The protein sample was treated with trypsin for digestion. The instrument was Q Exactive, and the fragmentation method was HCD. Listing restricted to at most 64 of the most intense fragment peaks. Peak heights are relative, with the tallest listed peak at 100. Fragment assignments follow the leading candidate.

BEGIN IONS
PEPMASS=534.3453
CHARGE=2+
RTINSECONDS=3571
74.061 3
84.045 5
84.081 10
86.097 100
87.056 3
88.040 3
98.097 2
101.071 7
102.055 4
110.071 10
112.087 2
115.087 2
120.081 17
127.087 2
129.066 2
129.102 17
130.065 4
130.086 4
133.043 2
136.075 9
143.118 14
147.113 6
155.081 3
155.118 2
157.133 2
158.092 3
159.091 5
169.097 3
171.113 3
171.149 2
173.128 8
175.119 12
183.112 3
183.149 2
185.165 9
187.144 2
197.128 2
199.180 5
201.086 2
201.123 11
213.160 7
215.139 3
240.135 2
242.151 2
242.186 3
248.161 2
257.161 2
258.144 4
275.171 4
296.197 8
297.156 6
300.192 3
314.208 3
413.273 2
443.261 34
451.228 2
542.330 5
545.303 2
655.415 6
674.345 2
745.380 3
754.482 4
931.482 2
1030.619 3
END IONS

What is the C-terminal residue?
K (lysine).

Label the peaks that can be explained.
147.113 [y(1)+], 275.171 [y(2)+], 443.261 [y(4)+], 542.330 [y(5)+], 655.415 [y(6)+], 754.482 [y(7)+], 201.123 [b(2)+], 314.208 [b(3)+], 413.273 [b(4)+], 129.102 [y(1)-H2O+], 130.086 [y(1)-NH3+], 257.161 [y(2)-H2O+], 258.144 [y(2)-NH3+], 183.112 [b(2)-H2O+], 296.197 [b(3)-H2O+], 173.128 [a(2)+], 169.097 [PA internal], 185.165 [LV-CO internal], 197.128 [VP internal], 213.160 [LV internal], 297.156 [PAQ internal], 300.192 [SLV internal], 84.045 [imm. Q-NH3], 84.081 [imm. K-NH3], 86.097 [imm. L/I], 101.071 [imm. Q]

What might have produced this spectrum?
LSLVLVPAQK - almost certain, 99%

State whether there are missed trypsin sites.
Zero missed sites.

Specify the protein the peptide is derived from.
CUB domain-containing protein 1 (CDCP1, Q9H5V8), residues 457 to 466.

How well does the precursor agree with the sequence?
The error is +1.0 ppm relative to the theoretical m/z of 534.3448.

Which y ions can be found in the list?
y1, y2, y4, y5, y6 and y7.